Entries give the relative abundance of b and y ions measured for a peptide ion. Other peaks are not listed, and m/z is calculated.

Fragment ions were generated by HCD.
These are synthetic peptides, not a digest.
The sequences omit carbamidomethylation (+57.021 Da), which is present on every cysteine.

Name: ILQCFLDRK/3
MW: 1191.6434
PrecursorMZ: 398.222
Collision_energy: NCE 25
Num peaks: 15
147.113 20 y1
152.111 30 y2^2
227.175 90 b2
303.214 130 y2
339.700 30 y5^2
355.234 10 b3
418.241 110 y3
419.716 120 y6^2
483.745 400 y7^2
515.265 20 b4
523.776 20 b8^2
531.325 130 y4
540.287 999 y8^2
678.393 150 y5
838.424 260 y6

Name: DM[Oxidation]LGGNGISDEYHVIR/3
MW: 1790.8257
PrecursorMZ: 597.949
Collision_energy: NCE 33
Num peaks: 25
175.119 190 y1
262.669 70 y4^2
263.070 999 b2
288.203 190 y2
344.200 50 y5^2
376.154 80 b3
387.271 200 y3
408.722 30 y6^2
433.175 20 b4
466.235 40 y7^2
509.751 200 y8^2
524.330 280 y4
566.293 50 y9^2
594.804 120 y10^2
651.826 30 y11^2
661.261 20 b7
680.336 70 y12^2
687.394 180 y5
708.847 200 y13^2
765.389 100 y14^2
816.436 150 y6
931.463 160 y7
1018.495 679 y8
1131.579 60 y9
1188.601 60 y10

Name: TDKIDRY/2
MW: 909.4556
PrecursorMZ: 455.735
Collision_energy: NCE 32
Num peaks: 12
182.081 70 y1
217.082 100 b2
338.182 240 y2
345.177 20 b3
347.698 260 y5^2
365.198 50 b6^2
405.211 150 y6^2
453.209 420 y3
458.261 40 b4
566.293 999 y4
694.388 450 y5
809.415 120 y6

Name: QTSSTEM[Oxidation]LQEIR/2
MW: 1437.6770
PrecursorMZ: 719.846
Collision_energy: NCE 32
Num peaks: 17
175.119 749 y1
230.114 629 b2
288.203 999 y2
317.146 80 b3
403.215 40 y6^2
404.178 40 b4
417.246 739 y3
467.737 30 y7^2
545.304 799 y4
561.777 30 y9^2
658.388 789 y5
805.424 709 y6
934.466 609 y7
1035.514 420 y8
1122.546 340 y9
1209.578 739 y10
1310.626 130 y11

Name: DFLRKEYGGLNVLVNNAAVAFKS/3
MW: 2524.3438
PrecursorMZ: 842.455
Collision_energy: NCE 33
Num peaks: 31
234.145 634 y2
263.103 269 b2
347.200 54 y7^2
376.187 64 b3
381.213 333 y3
452.250 559 y4
505.259 54 b8^2
532.288 204 b4
551.319 311 y5
590.311 322 b10^2
622.356 247 y6
647.333 999 b11^2
660.383 129 b5
693.393 247 y7
696.867 913 b12^2
753.409 430 b13^2
789.425 333 b6
802.943 172 b14^2
807.436 269 y8
859.965 140 b15^2
916.986 129 b16^2
921.479 827 y9
952.489 258 b7
988.023 129 b18^2
1020.547 817 y10
1066.532 129 b9
1133.631 548 y11
1179.616 172 b10
1232.700 75 y12
1293.659 129 b11
1392.727 64 b12

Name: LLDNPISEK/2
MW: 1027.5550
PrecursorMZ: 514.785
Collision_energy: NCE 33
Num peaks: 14
147.113 70 y1
227.175 220 b2
276.155 40 y2
287.166 30 y5^2
342.202 80 b3
363.187 360 y3
456.245 20 b4
458.243 10 y8^2
476.271 40 y4
553.298 20 b5
573.324 539 y5
687.367 280 y6
802.394 999 y7
915.478 330 y8

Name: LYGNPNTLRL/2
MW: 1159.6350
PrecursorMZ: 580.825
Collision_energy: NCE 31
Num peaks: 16
132.102 110 y1
277.155 190 b2
288.203 40 y2
334.176 70 b3
357.219 140 y6^2
401.287 30 y3
414.240 40 y7^2
448.219 50 b4
502.335 40 y4
515.277 20 b9^2
524.283 30 y9^2
616.378 70 y5
713.430 829 y6
827.473 130 y7
884.495 999 y8
1047.558 200 y9

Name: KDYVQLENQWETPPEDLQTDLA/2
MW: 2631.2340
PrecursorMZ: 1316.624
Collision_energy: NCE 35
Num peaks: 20
203.139 80 y2
244.129 120 b2
407.193 80 b3
419.214 30 y4
506.261 160 b4
547.272 60 y5
634.320 150 b5
660.356 10 y6
747.404 180 b6
876.446 180 b7
929.436 20 b15^2
990.489 110 b8
1001.479 80 y9
1043.492 10 b17^2
1098.531 999 y10
1118.548 140 b9
1199.579 70 y11
1304.627 50 b10
1433.670 50 b11
1534.717 40 b12

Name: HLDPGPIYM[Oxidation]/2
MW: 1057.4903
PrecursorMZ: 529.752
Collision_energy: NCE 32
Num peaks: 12
166.053 999 y1
251.150 120 b2
309.156 70 b6^2
329.117 729 y2
366.177 320 b3
463.230 10 b4
520.251 420 b5
539.253 30 y4
617.304 60 b6
693.328 20 y6
730.388 539 b7
893.452 150 b8

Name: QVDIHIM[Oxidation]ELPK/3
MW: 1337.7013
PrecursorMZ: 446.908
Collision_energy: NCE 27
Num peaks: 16
147.113 60 y1
228.134 20 b2
244.166 370 y2
317.167 20 y5^2
357.250 70 y3
373.709 50 y6^2
442.239 639 y7^2
486.292 60 y4
498.781 400 y8^2
548.279 50 b9^2
556.294 999 y9^2
596.805 20 b10^2
605.829 90 y10^2
633.328 140 y5
746.412 200 y6
883.471 60 y7

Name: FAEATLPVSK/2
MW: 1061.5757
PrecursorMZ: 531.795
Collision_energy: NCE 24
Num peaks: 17
147.113 30 y1
219.113 919 b2
234.145 80 y2
322.703 10 y6^2
333.213 10 y3
348.155 320 b3
419.193 150 b4
422.742 70 y8^2
430.266 529 y4
458.261 40 y9^2
520.240 50 b5
543.350 200 y5
633.324 40 b6
644.398 500 y6
715.435 619 y7
844.477 999 y8
915.515 240 y9